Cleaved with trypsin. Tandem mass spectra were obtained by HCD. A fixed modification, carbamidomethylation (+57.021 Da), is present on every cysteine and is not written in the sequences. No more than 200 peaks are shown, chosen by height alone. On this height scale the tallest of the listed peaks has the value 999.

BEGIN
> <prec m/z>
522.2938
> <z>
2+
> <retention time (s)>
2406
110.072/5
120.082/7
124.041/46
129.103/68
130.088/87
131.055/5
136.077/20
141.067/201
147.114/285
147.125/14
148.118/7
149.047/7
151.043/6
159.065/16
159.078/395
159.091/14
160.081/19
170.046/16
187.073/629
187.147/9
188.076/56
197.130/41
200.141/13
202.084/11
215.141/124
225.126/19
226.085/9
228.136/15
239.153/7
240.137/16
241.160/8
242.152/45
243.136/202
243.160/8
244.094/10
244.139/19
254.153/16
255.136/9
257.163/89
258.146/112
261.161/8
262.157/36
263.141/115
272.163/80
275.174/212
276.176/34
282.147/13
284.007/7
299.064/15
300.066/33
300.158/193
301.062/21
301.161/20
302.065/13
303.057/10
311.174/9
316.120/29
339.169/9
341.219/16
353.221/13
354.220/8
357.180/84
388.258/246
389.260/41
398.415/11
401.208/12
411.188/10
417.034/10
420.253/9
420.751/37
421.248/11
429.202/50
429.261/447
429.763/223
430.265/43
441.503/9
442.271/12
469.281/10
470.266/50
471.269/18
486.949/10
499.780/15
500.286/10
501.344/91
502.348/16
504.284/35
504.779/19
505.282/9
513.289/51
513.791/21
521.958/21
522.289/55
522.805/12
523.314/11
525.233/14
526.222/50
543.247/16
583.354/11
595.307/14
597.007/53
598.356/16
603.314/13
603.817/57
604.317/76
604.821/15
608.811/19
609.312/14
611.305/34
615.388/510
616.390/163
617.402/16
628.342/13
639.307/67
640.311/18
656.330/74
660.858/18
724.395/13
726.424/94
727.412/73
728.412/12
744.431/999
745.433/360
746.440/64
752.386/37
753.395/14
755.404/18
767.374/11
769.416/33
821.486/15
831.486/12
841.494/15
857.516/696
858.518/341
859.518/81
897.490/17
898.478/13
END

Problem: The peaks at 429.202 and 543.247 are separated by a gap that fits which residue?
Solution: A difference of 114.045 is observed; it matches asparagine (N), residue mass 114.043.

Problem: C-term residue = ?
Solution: Lysine, K.

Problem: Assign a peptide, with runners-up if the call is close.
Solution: GEIQ[Deamidated]NILQK - 0.99

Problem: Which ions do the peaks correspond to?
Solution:
m/z 744.431: y6
m/z 857.516: y7
m/z 187.073: b2
m/z 615.388: y5
m/z 429.261: y7++
m/z 159.078: a2
m/z 745.433: y6 13C
m/z 858.518: y7 13C
m/z 147.114: y1
m/z 388.258: y3
m/z 429.763: y7++ 13C
m/z 275.174: y2
m/z 243.136: internal EI
m/z 300.158: b3
m/z 616.390: y5 13C
m/z 215.141: internal EI-CO
m/z 258.146: y2-NH3
m/z 501.344: y4
m/z 257.163: y2-H2O
m/z 130.088: y1-NH3
m/z 357.180: internal IQ[Deamidated]N
m/z 859.518: y7 13C2
m/z 272.163: a3
m/z 656.330: b6
m/z 129.103: y1-H2O
m/z 639.307: b6-NH3
m/z 746.440: y6 13C2
m/z 188.076: b2 13C
m/z 513.289: p-H2O++
m/z 429.202: b4
m/z 470.266: internal IQ[Deamidated]NI
m/z 526.222: b5-NH3
m/z 242.152: internal LQ
m/z 430.265: y7++ 13C2
m/z 389.260: y3 13C
m/z 752.386: b7-NH3
m/z 420.751: y7-NH3++
m/z 276.176: y2 13C
m/z 769.416: b7
m/z 513.791: p-H2O++ 13C
m/z 301.161: b3 13C
m/z 160.081: a2 13C
m/z 244.139: internal EI 13C
m/z 225.126: internal EI-H2O
m/z 640.311: b6-NH3 13C
m/z 471.269: internal IQ[Deamidated]NI 13C
m/z 598.356: y5-NH3
m/z 341.219: internal NIL
m/z 543.247: b5
m/z 502.348: y4 13C
m/z 228.136: internal NI
m/z 525.233: b5-H2O
m/z 753.395: b7-NH3 13C
m/z 200.141: internal NI-CO
m/z 282.147: b3-H2O
m/z 401.208: a4
m/z 469.281: internal NILQ
m/z 411.188: b4-H2O
m/z 244.094: internal Q[Deamidated]N
m/z 148.118: y1 13C

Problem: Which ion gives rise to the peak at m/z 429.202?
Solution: The ion b4 gives the peak at m/z 429.202; it corresponds to the first 4 residues (GEIQ), charge 1+.

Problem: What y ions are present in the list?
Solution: y1, y2, y3, y4, y5, y6 and y7.

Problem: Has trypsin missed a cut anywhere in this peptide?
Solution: None.